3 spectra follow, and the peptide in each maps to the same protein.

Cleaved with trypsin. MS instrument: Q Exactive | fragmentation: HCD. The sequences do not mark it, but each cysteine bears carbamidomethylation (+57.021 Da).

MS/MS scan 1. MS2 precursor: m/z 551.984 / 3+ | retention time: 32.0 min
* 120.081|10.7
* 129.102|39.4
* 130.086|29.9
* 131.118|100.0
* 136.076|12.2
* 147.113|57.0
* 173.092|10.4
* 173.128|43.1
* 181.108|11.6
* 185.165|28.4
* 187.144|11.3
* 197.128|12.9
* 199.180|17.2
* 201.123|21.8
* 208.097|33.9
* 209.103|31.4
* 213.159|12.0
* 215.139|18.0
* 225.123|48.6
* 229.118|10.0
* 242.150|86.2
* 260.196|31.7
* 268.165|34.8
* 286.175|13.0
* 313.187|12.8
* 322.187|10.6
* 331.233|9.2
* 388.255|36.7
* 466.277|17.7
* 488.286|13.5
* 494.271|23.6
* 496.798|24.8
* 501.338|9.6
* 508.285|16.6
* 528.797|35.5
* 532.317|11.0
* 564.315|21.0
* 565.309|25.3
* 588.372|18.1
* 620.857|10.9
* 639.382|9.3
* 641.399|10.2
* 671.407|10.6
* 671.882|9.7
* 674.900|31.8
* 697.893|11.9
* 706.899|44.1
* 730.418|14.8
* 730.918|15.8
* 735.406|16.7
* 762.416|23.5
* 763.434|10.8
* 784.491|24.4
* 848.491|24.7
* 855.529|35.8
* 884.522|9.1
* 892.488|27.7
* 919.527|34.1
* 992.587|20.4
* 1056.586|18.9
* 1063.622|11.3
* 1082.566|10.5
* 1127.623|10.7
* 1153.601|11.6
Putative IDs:
1. LQATLAHALM[Oxidation]SIGAIK | 99%
Fragment annotation: 129.10 y1-18, 130.09 y1-17, 147.11 y1, 173.09 internal AT, 173.13 internal SI-28, 181.11 internal AH-28, 187.14 internal TL-28, 197.13 internal TL-18, 201.12 internal SI, 209.10 internal AH, 215.14 internal TL, 225.12 b2-17, 242.15 b2, 260.20 y2, 286.18 y6-17(2+), 313.19 b3, 322.19 internal LAH, 331.23 y3, 388.26 y4, 496.80 y10-64(2+), 501.34 y5, 528.80 y10(2+), 532.32 y11-64(2+), 564.32 y11(2+), 588.37 y6, 620.86 y12(2+), 671.41 y7-64, 674.90 y14-64(2+), 697.89 y14-18(2+), 706.90 y14(2+), 762.42 y15-17(2+), 784.49 y8-64, 848.49 y8, 855.53 y9-64, 919.53 b9, 992.59 y10-64, 1056.59 y10, 1063.62 y11-64, 1127.62 y11, 1153.60 b11

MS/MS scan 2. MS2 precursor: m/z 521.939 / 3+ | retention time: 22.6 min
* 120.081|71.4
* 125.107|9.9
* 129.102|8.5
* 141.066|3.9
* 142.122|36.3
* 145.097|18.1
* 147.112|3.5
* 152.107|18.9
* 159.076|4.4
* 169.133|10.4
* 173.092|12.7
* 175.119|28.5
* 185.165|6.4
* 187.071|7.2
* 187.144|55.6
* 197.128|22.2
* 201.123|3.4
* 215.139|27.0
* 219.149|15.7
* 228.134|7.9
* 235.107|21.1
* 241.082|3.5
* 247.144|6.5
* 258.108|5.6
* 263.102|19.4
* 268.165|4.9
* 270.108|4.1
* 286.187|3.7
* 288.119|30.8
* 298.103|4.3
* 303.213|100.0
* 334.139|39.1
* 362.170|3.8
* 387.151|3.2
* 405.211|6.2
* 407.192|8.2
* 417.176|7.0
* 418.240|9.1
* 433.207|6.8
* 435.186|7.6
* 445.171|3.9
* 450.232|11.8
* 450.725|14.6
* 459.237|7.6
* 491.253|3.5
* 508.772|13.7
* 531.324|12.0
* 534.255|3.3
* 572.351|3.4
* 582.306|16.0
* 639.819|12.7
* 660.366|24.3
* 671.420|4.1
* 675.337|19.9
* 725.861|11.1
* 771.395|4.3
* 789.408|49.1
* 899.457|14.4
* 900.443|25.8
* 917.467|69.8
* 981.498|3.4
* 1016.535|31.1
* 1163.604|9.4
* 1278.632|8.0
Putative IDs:
1. LTADFVQEELDKR | 99%
Fragment annotation: 120.08 imm(F), 145.10 internal TA-28, 159.08 internal AD-28, 173.09 internal TA, 175.12 y1, 187.07 internal AD, 187.14 a2, 197.13 b2-18, 215.14 b2, 219.15 internal FV-28, 228.13 internal VQ, 235.11 internal DF-28, 247.14 internal FV, 258.11 internal QE, 263.10 internal DF, 268.17 b3-18, 270.11 internal TAD-18, 286.19 y2-17, 288.12 internal TAD, 303.21 y2, 334.14 internal ADF, 362.17 internal DFV, 387.15 internal QEE, 418.24 y3, 433.21 internal ADFV, 435.19 internal TADF, 450.23 y7-18(2+), 450.73 y7-17(2+), 459.24 y7(2+), 508.77 y8(2+), 531.32 y4, 582.31 y9(2+), 639.82 y10(2+), 660.37 y5, 675.34 y11(2+), 725.86 y12(2+), 771.40 y6-18, 789.41 y6, 899.46 y7-18, 900.44 y7-17, 917.47 y7, 1016.54 y8, 1163.60 y9, 1278.63 y10

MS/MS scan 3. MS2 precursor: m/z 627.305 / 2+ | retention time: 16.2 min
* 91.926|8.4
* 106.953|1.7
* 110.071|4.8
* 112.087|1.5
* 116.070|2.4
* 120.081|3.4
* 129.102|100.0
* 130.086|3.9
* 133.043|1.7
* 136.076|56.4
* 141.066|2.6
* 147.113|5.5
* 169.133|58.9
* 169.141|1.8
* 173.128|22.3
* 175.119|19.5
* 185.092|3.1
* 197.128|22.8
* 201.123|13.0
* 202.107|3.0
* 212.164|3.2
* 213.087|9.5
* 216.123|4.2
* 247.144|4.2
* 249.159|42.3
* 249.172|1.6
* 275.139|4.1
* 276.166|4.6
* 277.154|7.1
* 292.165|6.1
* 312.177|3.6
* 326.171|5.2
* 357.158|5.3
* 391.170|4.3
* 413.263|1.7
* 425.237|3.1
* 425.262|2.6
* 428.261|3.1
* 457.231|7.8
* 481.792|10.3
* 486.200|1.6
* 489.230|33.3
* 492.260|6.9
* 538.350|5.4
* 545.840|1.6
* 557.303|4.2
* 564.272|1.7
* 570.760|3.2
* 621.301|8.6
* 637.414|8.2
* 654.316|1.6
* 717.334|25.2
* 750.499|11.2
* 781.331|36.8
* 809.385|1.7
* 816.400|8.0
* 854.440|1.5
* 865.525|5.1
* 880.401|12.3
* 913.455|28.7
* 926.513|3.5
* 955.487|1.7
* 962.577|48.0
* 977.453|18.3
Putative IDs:
1. IYPVCEAM[Oxidation]VR | 99%
Fragment annotation: 112.09 imm(R-17), 133.04 imm(C(cam)), 136.08 imm(Y), 175.12 y1, 249.16 a2, 277.15 b2, 357.16 internal PVC, 391.17 y6(2+), 428.26 y4-64, 457.23 y8-64(2+), 486.20 internal PVCE, 489.23 y8(2+), 492.26 y4, 557.30 y5-64, 570.76 y9(2+), 621.30 y5, 717.33 y6-64, 781.33 y6, 816.40 y7-64, 880.40 y7, 913.46 y8-64, 977.45 y8
Apparently also in the isolation window: YKPDIVLLHR, charge 2, m/z 627.37; its peaks: 292.17 b2, 312.18 y2, 425.26 y3, 637.41 y5, 750.50 y6, 865.53 y7, 962.58 y8

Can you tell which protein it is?
Chorismate synthase (aroC, A3DDD8, Acetivibrio thermocellus).

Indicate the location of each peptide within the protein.
LTADFVQEELDKR (50-62), LQATLAHALMSIGAIK (249-264), IYPVCEAMVR (358-367).

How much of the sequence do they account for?
39 of 394 residues, which is 10%.